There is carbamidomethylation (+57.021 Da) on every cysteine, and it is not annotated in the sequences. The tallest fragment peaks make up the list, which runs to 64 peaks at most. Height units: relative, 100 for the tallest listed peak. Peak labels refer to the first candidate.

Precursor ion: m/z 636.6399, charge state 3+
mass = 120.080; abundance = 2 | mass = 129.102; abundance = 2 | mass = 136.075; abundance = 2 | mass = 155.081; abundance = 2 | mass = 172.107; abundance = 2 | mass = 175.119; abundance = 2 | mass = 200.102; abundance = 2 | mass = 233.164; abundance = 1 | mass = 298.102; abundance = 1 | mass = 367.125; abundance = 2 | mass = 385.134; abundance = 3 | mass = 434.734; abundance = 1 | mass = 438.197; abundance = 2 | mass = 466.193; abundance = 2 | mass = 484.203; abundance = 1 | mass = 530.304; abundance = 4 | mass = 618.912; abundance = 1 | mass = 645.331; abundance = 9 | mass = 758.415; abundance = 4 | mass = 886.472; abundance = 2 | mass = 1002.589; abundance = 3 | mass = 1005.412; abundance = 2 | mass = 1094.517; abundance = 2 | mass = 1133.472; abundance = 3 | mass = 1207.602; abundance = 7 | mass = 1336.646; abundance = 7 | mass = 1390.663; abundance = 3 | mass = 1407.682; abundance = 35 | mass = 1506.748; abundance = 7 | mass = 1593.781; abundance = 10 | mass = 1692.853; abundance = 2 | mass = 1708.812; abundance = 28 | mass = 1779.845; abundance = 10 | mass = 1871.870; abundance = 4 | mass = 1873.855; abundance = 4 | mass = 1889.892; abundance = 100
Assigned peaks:
m/z 175.119: y1
m/z 530.304: y4
m/z 645.331: y5
m/z 758.415: y6
m/z 886.472: y7
m/z 1094.517: y9
m/z 1207.602: y10
m/z 1336.646: y11
m/z 1407.682: y12
m/z 1506.748: y13
m/z 1593.781: y14
m/z 1708.812: y15
m/z 1779.845: y16
m/z 200.102: b2
m/z 434.734: y7-H2O²⁺
m/z 1390.663: y12-NH3
m/z 298.102: b3-NH3
m/z 385.134: b4-NH3
m/z 484.203: b5-NH3
m/z 1005.412: b10-NH3
m/z 1133.472: b11-NH3
m/z 172.107: a2
Candidate: QADSVAELGEQIDNLQR with a sodium ion in place of a proton (+21.982 Da) (unlocalised)
Estimated confidence: 90%
Measured neutral mass: 1906.898 Da

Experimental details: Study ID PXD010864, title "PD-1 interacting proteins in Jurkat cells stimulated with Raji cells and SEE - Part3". Organism of origin: Homo sapiens. Affinity purification-mass spectrometry of Twin-Strep-tagged PD-1 expressed in Jurkat T cells to define the PD-1 interactome after contact with Raji B cells, with or without PD-L1 and the superantigen SEE. Cells were lysed before or 2 and 5 min after contact, with untagged PD-1 Jurkat cells as specificity controls, in three biological replicates. The runs here are peak lists from data-dependent runs used for spectral library building. Cleaved with trypsin. For these measurements the instrument was Orbitrap Fusion Lumos. Charge deconvolution was applied to those fragments whose charge was readable.